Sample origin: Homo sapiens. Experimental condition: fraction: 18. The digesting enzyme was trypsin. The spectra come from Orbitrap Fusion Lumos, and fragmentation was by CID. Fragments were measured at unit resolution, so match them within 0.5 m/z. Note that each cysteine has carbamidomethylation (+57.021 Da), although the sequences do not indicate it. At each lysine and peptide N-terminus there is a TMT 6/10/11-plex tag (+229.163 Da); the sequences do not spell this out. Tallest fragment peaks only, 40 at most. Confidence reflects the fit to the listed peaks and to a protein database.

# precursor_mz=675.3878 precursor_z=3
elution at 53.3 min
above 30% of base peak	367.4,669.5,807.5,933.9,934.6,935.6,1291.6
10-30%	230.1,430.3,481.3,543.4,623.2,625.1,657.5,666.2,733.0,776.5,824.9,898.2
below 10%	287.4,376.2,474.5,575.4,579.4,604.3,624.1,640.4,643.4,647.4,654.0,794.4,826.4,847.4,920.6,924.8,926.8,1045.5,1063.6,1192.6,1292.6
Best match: GSVSSEASELDKK
Reliability: 99%
Mods: only the fixed ones | Chemical formula: C78[13C]12H153N18[15N]3O30 | Theoretical neutral mass: 2023.1406 Da | Precursor mass error: +0.5 ppm | Bonds covered: 9 of 12 | Source protein: E3 ubiquitin-protein ligase DTX3L (DTX3L, Q8TDB6) | Residues: 544-556 | Taxon: Homo sapiens | Stretches of unproven order: V3-S4, S8-E9, L10-D11
Peak identities: 287.4 b1, 367.4 y2^2+, 376.2 y1, 481.3 y4^2+, 625.1 y7^2+, 647.4 b5, 669.5 parent-18^3+, 733.0 y9^2+, 776.5 b6 or y10^2+, 824.9 b12^2+, 826.4 y11^2+, 847.4 b7, 1045.5 b9-18, 1063.6 b9, 1291.6 b11, 1292.6 b11 13C